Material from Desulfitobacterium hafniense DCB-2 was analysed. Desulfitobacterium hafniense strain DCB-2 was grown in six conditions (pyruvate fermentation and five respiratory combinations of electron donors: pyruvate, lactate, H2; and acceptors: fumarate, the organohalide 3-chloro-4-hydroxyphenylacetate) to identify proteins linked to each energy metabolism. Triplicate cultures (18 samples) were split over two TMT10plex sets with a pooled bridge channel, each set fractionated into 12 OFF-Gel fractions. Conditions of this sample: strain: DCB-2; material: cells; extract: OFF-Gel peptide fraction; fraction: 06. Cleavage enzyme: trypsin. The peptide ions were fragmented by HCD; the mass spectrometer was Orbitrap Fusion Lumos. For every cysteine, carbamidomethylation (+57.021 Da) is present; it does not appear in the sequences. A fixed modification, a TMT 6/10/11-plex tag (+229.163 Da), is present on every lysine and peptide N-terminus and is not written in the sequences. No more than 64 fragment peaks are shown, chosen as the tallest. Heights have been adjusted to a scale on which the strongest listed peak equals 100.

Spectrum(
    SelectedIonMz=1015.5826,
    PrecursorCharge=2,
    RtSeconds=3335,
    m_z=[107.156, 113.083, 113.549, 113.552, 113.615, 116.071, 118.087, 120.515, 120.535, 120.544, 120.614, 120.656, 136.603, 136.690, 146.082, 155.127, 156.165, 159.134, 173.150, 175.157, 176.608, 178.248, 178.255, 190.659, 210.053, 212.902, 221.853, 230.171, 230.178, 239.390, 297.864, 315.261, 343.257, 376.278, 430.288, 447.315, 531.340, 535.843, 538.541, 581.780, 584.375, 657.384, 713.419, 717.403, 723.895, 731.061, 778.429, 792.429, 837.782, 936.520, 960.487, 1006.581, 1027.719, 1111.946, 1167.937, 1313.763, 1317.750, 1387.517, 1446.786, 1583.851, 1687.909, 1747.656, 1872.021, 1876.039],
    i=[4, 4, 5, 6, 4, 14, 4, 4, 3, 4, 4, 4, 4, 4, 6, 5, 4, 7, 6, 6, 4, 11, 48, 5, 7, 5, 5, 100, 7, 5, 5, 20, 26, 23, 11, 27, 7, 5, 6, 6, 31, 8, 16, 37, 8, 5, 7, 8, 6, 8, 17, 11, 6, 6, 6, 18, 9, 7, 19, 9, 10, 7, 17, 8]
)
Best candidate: ISTADNEKEHAK
Chance of being right: 0.99
Matched intensity: 58%
Bond coverage: 9 of 11
From protein: Rubrerythrin (Dhaf_0382, B8G1S6)
Position in protein: 46-57
Protein's organism: Desulfitobacterium hafniense
Measured neutral mass: 2029.151 Da
Termini: one end was not made by the enzyme
Residues the ladder does not order: A4-D5, N6-E7
Explained peaks:
ion	m/z
cleaved tag	230.171
b5	717.403
y3	584.375
y2	447.315
b1	343.257
y1	376.278
a1	315.261
b9	1446.786
y7	1313.763
b7	960.487
y4	713.419
b2	430.288
precursor-H2O²⁺	1006.581
y11	1687.909
b8	1317.750
b10	1583.851
b9²⁺	723.895
y7²⁺	657.384
b10²⁺	792.429
b3	531.340